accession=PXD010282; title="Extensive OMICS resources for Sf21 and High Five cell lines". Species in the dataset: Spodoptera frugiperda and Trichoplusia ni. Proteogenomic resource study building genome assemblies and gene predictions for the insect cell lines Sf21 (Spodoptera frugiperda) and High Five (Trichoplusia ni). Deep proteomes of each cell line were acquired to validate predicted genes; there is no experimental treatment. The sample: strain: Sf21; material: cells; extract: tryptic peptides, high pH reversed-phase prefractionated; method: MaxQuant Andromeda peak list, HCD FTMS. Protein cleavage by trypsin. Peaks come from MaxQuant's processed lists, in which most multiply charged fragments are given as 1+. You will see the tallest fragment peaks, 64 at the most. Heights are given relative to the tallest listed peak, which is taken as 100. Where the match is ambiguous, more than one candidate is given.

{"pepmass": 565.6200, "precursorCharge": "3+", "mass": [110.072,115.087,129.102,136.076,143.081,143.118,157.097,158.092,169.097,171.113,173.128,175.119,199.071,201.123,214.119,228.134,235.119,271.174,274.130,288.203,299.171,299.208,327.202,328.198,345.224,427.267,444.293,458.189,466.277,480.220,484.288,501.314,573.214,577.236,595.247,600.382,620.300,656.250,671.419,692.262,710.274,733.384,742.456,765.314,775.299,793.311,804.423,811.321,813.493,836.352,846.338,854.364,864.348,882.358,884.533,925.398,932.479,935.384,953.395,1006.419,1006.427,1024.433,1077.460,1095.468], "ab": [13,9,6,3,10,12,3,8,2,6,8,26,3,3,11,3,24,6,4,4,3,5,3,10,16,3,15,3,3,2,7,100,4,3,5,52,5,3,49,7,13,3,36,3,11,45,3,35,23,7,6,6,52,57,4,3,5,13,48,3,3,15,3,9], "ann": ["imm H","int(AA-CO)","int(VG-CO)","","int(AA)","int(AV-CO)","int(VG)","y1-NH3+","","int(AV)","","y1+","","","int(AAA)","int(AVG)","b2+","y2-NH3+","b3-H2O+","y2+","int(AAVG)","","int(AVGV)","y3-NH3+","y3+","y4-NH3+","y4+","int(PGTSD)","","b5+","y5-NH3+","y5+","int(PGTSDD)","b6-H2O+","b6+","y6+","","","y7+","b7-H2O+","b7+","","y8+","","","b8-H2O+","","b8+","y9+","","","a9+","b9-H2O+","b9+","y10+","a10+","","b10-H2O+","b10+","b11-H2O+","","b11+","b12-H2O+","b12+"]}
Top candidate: HPGTSDDTAAAAVGVGLR [confident]
Chemical formula: C70H115N23O26
Mass error: -0.1 ppm
Intensity explained: 91%
Bond coverage: 14 of 17
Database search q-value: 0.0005
Observed mass: 1693.838 Da
Order not shown by the fragments: H1-P2, G3-S5